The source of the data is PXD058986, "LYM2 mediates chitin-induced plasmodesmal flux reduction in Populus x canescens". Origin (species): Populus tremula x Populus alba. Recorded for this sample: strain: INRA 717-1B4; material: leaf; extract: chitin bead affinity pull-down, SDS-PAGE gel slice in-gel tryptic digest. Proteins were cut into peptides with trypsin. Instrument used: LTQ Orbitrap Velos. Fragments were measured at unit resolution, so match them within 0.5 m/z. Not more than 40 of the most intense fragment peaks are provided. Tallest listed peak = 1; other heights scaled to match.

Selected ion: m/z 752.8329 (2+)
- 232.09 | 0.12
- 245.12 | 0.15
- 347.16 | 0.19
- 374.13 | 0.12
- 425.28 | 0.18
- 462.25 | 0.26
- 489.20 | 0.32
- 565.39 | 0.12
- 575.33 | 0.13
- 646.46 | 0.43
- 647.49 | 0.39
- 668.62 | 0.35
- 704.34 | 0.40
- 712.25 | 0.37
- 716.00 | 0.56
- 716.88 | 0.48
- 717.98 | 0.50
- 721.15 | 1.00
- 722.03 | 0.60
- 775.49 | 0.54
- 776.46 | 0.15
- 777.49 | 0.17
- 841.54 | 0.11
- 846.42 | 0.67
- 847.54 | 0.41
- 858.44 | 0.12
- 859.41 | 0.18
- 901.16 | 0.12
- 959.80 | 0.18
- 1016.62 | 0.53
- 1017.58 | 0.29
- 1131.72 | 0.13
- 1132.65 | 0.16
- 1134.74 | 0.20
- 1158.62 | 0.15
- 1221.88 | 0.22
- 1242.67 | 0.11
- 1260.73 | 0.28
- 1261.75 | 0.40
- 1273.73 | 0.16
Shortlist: {"PM(+15.99)EDGLAEAIDDGR": "very high"}
PTMs: oxidation on M2 | Molecular formula: C60H97N17O26S | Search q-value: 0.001 | Neutral mass: 1503.651 Da | Residues the ladder does not order: G13-R14
Explained peaks: 232.09 y2+, 347.16 y3+, 462.25 y4+, 575.33 y5+, 646.46 y6+, 775.49 y7+, 846.42 y8+, 959.80 y9+, 1016.62 y10+, 1131.72 y11+, 1260.73 y12+, 704.34 y13++, 245.12 b2+, 374.13 b3+, 489.20 b4+, 859.41 b8+, 1158.62 b11+, 1273.73 b12+, 1242.67 y12-H2O+, 841.54 b8-H2O+, 776.46 y7+ M+1, 847.54 y8+ M+1, 1017.58 y10+ M+1